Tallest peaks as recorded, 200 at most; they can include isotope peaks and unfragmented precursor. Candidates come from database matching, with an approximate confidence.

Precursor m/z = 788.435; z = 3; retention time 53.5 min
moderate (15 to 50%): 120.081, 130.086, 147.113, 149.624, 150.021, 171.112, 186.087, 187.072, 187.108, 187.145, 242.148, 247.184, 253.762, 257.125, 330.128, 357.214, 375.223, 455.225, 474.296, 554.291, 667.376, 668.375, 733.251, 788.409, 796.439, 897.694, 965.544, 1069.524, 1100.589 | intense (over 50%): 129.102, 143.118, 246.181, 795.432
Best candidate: AVPKNDVLQIGQAGEQQLVEVK (90%)
Molecular formula: C103H175N29O34; Calculated monoisotopic mass: 2362.2856 Da; Share of listed intensity explained: 61%; Cleavages seen: 7 of 21; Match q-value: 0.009
Labelled peaks: 147.113 is y1; 246.181 is y2; 375.223 is y3; 474.296 is y4; 1100.589 is y10; 171.112 is b2; 965.544 is b9; 129.102 is y1-H2O; 130.086 is y1-NH3; 357.214 is y3-H2O; 143.118 is a2; 257.125 is int. GQA; 455.225 is int. PKND; 554.291 is int. PKNDV; 667.376 is int. PKNDVL; 247.184 is y2 isotope; 668.375 is int. PKNDVL isotope

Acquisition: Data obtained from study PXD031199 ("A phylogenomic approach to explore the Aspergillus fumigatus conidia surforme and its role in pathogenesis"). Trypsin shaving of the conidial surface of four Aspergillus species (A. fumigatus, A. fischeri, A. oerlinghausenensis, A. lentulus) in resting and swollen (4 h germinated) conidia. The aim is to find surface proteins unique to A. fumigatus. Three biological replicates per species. Sample details: material: conidial surface peptides (trypsin shaving); medium: potato dextrose agar. The sample was digested using trypsin. Data acquired on Q Exactive HF.